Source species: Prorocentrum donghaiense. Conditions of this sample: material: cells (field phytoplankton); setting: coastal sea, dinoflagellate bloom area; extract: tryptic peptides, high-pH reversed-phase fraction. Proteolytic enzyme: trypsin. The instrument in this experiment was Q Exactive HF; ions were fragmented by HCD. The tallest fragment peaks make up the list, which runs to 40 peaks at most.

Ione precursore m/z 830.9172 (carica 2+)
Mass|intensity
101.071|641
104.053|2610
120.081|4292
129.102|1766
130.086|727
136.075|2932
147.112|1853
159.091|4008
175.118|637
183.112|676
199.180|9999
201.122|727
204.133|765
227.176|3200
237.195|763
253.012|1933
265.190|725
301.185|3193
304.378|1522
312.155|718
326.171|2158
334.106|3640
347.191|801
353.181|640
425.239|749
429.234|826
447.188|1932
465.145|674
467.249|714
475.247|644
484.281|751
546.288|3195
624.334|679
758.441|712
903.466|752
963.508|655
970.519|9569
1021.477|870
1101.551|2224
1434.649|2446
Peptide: LISDMMPDLVAQAEK
Estimated confidence: 99%
Mods: none
Cleavages seen: 9 of 14
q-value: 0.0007
Measured neutral mass: 1659.820 Da
Residues the ladder does not order: S3-D4, P7-D8, L9-V10, A13-E14
What each peak is: imm. Q at 101.071 | imm. M at 104.053 | y1-H2O at 129.102 | y1-NH3 at 130.086 | y1 at 147.112 | internal IS-H2O at 183.112 | a2 at 199.180 | internal IS at 201.122 | b2 at 227.176 | internal PDL at 326.171 | internal SDM at 334.106 | y3 at 347.191 | internal PDLV at 425.239 | b4 at 429.234 | internal ISDM at 447.188 | internal SDMM at 465.145 | y4 at 475.247 | y5 at 546.288 | internal PDLVAQ at 624.334 | y7 at 758.441 | y9 at 970.519 | y10 at 1101.551 | y13 at 1434.649